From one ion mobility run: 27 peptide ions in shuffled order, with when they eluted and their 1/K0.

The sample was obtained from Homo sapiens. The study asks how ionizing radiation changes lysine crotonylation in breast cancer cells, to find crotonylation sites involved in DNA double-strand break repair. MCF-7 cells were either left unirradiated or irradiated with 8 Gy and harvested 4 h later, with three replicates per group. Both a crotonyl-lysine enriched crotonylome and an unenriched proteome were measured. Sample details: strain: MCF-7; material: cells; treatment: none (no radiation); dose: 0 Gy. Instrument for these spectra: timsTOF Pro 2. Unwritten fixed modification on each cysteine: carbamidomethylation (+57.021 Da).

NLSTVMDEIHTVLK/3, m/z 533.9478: 65.6 min, 1/K0 0.808
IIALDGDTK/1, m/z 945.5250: 17.9 min, 1/K0 1.149
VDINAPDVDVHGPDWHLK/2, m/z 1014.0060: 44.1 min, 1/K0 1.182
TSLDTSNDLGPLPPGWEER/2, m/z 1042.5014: 53.2 min, 1/K0 1.176
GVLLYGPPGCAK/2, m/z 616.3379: 30.7 min, 1/K0 0.944
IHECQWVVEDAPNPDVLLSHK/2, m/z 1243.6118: 51.9 min, 1/K0 1.322
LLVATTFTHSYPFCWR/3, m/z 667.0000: 65.0 min, 1/K0 0.944
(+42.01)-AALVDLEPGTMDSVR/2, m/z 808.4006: 56.9 min, 1/K0 1.061
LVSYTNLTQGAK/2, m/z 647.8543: 25.4 min, 1/K0 0.985
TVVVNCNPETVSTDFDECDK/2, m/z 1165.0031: 39.1 min, 1/K0 1.229
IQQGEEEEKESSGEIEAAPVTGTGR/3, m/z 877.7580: 17.7 min, 1/K0 0.955
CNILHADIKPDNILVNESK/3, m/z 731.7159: 40.7 min, 1/K0 0.966
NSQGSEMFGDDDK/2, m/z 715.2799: 11.0 min, 1/K0 0.980
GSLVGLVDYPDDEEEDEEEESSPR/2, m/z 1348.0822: 53.2 min, 1/K0 1.326
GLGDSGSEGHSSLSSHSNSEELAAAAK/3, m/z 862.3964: 13.7 min, 1/K0 1.027
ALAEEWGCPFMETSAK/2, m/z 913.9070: 53.1 min, 1/K0 1.116
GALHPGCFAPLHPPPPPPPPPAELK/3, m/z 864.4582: 44.4 min, 1/K0 1.154
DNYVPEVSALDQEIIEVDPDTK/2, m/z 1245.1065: 77.6 min, 1/K0 1.300
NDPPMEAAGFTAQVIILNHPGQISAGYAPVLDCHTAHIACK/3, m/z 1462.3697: 68.5 min, 1/K0 1.350
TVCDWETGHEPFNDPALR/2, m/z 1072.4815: 41.9 min, 1/K0 1.198
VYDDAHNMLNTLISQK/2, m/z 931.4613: 49.9 min, 1/K0 1.164
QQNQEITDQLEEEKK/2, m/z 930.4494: 12.4 min, 1/K0 1.109
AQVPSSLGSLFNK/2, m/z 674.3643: 48.4 min, 1/K0 0.985
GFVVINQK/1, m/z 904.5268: 19.1 min, 1/K0 1.082
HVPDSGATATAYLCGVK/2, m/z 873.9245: 27.0 min, 1/K0 1.183
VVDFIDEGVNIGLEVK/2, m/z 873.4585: 74.6 min, 1/K0 1.103
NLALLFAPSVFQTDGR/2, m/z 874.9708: 79.2 min, 1/K0 1.108